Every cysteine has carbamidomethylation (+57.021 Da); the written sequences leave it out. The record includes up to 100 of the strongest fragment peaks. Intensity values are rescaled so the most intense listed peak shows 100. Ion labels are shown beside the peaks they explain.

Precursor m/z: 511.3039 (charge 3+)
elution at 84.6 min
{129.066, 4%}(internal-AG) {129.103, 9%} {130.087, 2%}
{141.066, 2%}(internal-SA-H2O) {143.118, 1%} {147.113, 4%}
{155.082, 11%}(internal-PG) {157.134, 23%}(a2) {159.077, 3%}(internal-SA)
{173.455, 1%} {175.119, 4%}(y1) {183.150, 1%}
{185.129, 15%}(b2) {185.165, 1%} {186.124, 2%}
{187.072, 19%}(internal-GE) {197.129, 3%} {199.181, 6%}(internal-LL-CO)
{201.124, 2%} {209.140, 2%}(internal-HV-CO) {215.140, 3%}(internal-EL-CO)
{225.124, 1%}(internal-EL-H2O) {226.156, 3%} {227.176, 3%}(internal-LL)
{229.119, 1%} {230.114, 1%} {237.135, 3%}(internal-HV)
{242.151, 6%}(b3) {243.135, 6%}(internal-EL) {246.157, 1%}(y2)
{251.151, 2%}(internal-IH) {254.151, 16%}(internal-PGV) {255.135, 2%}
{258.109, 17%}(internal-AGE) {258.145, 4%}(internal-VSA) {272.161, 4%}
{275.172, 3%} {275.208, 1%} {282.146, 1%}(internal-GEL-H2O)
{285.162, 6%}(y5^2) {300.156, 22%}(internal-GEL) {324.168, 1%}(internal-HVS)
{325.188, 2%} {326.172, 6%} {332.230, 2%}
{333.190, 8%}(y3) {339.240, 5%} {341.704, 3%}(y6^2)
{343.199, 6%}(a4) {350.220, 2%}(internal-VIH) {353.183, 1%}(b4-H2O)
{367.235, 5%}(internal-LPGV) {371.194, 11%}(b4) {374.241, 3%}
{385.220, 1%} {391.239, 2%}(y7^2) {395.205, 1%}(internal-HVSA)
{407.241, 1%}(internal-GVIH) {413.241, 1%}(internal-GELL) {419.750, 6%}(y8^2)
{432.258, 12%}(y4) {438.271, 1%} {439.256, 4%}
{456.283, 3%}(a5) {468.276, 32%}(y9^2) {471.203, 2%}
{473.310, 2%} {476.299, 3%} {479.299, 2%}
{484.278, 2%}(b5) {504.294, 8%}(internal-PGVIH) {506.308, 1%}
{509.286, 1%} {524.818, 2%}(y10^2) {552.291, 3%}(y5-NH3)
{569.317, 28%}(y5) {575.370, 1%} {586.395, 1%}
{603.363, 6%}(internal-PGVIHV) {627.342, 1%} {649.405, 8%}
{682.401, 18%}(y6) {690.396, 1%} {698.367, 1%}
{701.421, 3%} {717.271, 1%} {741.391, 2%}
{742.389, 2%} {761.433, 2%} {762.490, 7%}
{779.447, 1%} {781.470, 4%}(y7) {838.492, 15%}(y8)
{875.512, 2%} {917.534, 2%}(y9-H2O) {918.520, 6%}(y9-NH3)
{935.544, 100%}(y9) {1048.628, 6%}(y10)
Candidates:
- IAGELLPGVIHVSAR | very strong, 99%
Modifications: none
Elemental formula: C69H118N20O19
Calculated monoisotopic mass: 1530.8882 Da
Mass error: +1.1 ppm
Share of listed intensity explained: 81%
Neutral mass: 1530.890 Da
Order taken from the database: I1-A2

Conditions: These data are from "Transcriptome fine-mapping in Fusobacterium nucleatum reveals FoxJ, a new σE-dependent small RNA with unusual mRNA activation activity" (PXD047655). The material is from Fusobacterium nucleatum subsp. nucleatum ATCC 23726. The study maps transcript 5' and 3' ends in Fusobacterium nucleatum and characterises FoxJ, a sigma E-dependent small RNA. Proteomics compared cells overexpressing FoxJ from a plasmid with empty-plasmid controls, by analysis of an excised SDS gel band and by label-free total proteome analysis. Sample conditions: strain: ATCC 23726; material: cells; genome: NZ_CP028109.1. Cleavage enzyme: trypsin. Fragmentation: HCD; instrument: Orbitrap Fusion.